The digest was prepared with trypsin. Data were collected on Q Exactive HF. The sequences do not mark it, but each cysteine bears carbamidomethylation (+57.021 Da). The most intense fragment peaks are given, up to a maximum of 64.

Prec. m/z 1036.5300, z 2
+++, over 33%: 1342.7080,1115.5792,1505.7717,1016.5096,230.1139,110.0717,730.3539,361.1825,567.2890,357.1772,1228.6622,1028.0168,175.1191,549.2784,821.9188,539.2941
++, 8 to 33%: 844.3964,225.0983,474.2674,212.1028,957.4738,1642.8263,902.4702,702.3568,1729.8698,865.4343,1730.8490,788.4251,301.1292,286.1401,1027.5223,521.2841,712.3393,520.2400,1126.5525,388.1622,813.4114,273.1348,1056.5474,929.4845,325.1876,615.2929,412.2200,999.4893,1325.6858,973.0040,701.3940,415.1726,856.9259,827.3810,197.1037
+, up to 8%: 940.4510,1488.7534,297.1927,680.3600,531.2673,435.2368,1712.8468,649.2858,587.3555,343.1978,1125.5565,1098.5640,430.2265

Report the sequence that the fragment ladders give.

The precursor's neutral mass is 2071.045 Da, given m/z 1036.5300 and charge 2+.

y ions, from the C-terminus, starting at water plus a proton (19.018):
y1 175.1191: +156.1013 = R
y(n) 361.1825: +186.0634 = possibly W, or A + D, or E + G
y(n) 474.2674: +113.0849 = L/I
y(n) 587.3555: +113.0881 = L/I
y(n) 701.3940: +114.0385 = N
y(n) 788.4251: +87.0311 = S
y(n) 902.4702: +114.0451 = N
y(n) 1016.5096: +114.0394 = N
y(n) 1115.5792: +99.0696 = V
y(n) 1228.6622: +113.0830 = L/I
y(n) 1342.7080: +114.0458 = N
y(n) 1505.7717: +163.0637 = Y
y(n) 1642.8263: +137.0546 = H
y(n) 1729.8698: +87.0435 = S
Remainder from the last y ion to MH+: 342.18 = possibly R + W

From a start of one proton (1.007), the b ions read from the N-terminal end:
b(n) 230.1139: +229.1066 = possibly Q + T
b(n) 343.1978: +113.0839 = L/I
b(n) 430.2265: +87.0287 = S
b(n) 567.2890: +137.0625 = H
b(n) 730.3539: +163.0649 = Y
b(n) 844.3964: +114.0425 = N
b(n) 957.4738: +113.0774 = L/I
b(n) 1056.5474: +99.0736 = V

Partial sequence: [gap 229.1066]LSHYNLVNNSNLL[gap 186.0634]R. Leu and Ile weigh the same, so both are written L.

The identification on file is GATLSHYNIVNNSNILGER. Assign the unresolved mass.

GAT accounts for the 229.1066 gap (calc. 229.106).
GE accounts for the 186.0634 gap (calc. 186.064).
Total: 2071.045 Da calculated, 2071.045 Da from the precursor.

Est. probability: 0.99
Ion assignments:
110.07	imm H
175.12	y1
197.10	int SH-CO
212.10	b3-H2O
225.10	int SH
230.11	b3
273.13	int HY-CO
301.13	int HY
325.19	b4-H2O
343.20	b4
361.18	y3
388.16	int SHY
412.22	b5-H2O
415.17	int HYN
430.23	b5
474.27	y4
539.29	a6
549.28	b6-H2O
567.29	b6
587.36	y5
701.39	y6
702.36	a7
712.34	b7-H2O
730.35	b7
788.43	y7
813.41	y14-NH3(2+)
821.92	y14(2+)
844.40	b8
856.93	y15-NH3(2+)
865.43	y15(2+)
902.47	y8
929.48	a9
940.45	b9-NH3
957.47	b9
999.49	y9-NH3
1016.51	y9
1027.52	precursor-H2O(2+)
1028.02	precursor-NH3(2+)
1056.55	b10
1098.56	y10-NH3
1115.58	y10
1228.66	y11
1325.69	y12-NH3
1342.71	y12
1488.75	y13-NH3
1505.77	y13
1642.83	y14
1712.85	y15-NH3
1729.87	y15